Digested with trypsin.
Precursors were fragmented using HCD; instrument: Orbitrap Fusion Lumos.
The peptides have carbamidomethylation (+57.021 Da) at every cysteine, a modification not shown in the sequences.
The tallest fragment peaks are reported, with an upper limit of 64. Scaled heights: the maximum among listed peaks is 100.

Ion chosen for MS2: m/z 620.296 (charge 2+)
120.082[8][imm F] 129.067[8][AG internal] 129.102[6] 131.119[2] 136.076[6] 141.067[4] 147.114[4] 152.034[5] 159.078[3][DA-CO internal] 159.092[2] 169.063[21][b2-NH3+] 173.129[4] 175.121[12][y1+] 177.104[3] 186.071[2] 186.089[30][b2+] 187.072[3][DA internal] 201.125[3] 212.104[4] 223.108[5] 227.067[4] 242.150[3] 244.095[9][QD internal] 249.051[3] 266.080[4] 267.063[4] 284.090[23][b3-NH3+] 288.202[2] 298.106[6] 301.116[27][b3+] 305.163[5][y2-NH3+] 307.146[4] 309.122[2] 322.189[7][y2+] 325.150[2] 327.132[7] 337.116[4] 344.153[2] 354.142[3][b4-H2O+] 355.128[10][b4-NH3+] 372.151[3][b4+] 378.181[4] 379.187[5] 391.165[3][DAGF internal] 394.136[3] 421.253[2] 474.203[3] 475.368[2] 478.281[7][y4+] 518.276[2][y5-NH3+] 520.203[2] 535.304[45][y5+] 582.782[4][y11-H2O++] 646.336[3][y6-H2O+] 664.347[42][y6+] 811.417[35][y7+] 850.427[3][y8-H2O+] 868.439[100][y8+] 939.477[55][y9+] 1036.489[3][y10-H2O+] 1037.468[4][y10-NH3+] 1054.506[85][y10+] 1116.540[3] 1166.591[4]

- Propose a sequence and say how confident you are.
  1. GQDAGFEGGVFR 0.99

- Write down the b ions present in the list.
  b2, b3 and b4.

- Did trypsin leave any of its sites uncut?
  Zero missed sites.

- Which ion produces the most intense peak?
  That's y8+ at m/z 868.439, in other words the last 8 residues (GFEGGVFR), charge 1+.

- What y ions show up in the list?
  y1, y2, y4, y5, y6, y7, y8, y9 and y10.